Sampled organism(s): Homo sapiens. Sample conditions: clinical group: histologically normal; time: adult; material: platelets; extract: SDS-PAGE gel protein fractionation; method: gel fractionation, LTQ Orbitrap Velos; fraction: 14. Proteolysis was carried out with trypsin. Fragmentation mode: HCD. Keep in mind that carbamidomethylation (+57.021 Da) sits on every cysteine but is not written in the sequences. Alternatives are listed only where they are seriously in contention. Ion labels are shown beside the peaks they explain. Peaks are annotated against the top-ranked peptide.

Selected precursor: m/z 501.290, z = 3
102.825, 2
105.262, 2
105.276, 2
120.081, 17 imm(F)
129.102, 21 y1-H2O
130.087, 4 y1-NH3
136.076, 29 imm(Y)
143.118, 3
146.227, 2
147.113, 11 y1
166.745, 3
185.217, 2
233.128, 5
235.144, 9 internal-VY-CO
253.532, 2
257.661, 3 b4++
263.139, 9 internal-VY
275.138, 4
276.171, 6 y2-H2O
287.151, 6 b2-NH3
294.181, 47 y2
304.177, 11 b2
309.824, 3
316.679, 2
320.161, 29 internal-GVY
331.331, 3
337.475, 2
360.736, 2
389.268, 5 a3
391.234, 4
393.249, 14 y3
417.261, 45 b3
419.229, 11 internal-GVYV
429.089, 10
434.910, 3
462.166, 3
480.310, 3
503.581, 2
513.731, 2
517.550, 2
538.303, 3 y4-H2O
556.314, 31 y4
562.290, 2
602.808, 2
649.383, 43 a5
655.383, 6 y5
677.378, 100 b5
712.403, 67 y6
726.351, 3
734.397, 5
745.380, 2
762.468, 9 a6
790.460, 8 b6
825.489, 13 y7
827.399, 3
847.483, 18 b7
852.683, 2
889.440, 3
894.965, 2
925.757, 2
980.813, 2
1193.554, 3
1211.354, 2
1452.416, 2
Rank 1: FRIPYLGVYVFK, probability 0.99
Bond coverage: 10 of 11
Protein: Multimerin-1 (MMRN1, Q13201)
Position in protein: 1137-1148
Species: Homo sapiens
Observed mass: 1500.848 Da